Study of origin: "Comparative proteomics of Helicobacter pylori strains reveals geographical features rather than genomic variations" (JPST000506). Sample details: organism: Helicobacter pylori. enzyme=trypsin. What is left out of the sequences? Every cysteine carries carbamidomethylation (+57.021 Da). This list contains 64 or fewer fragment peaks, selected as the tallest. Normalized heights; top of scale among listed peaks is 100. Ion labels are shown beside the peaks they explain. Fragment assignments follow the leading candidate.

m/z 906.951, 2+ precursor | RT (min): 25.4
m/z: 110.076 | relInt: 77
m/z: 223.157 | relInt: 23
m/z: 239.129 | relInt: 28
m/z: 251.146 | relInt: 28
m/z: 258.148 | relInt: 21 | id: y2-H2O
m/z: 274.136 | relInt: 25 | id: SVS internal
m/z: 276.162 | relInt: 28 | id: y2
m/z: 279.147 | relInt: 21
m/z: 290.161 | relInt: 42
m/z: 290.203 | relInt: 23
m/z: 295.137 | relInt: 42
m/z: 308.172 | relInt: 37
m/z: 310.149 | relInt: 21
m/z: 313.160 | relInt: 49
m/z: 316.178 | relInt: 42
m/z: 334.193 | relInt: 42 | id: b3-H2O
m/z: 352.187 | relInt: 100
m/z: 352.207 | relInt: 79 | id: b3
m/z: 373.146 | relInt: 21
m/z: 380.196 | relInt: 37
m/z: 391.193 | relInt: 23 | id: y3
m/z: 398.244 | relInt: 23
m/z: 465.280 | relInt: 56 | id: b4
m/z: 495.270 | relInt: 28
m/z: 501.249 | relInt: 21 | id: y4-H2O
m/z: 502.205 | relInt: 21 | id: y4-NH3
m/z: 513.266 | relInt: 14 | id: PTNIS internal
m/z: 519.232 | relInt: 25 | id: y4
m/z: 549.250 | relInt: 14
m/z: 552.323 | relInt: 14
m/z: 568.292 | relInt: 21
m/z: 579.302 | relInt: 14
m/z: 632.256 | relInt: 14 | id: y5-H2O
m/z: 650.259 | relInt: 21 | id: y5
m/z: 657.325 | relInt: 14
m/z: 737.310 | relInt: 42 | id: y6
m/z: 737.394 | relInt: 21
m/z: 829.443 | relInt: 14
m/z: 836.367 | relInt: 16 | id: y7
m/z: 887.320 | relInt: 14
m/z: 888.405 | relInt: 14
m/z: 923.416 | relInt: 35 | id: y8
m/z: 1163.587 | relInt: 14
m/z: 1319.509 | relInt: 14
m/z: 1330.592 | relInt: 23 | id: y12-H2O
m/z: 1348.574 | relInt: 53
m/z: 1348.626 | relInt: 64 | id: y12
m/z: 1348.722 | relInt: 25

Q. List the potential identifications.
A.
* ITHLPTNISVSMQDEK (prob. 99%)

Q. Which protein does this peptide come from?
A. Peptide chain release factor 1 (prfA, P55998, Helicobacter pylori), residues 244 to 259.

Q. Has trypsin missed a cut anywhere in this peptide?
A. No.

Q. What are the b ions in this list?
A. b3 and b4.